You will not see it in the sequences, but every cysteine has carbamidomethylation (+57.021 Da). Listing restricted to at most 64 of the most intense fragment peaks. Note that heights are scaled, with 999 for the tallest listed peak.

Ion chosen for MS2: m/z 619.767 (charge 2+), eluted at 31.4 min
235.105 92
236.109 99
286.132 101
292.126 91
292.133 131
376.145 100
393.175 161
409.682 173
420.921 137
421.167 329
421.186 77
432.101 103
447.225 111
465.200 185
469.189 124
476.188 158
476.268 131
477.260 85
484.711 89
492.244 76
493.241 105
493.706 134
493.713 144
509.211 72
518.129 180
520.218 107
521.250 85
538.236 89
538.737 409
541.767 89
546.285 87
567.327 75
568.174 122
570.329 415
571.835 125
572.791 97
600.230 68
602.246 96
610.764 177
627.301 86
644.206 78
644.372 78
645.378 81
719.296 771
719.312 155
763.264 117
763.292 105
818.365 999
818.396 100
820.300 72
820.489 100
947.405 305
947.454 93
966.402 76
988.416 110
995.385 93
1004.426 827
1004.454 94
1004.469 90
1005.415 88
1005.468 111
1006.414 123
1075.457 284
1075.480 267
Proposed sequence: YAGEVY(+79.97)GMIR - 99%
Modifications: phosphorylation on Y6
Bond coverage: 7 of 9
Protein's organism: Homo sapiens
Neutral mass: 1237.519 Da
Stretches of unproven order: M8-R10
What each peak is:
b2	235.105
b3	292.126
a4	393.175
y6++	409.682
b4	421.167
internal Y(+79.97)GM	432.101
y7-H2O++	465.200
y4	476.268
y8-H2O++	493.713
y9++	538.236
precursor-H2O++	610.764
y5	719.296
b6	763.264
y6	818.365
b7	820.300
y7	947.405
y8	1004.426
y9	1075.457

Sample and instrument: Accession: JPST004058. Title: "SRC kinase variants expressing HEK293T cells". This one is from Homo sapiens. Sample details: strain: HEK293T; material: cell lysate; extract: TiO2 phosphopeptide enrichment. Proteins were digested with trypsin.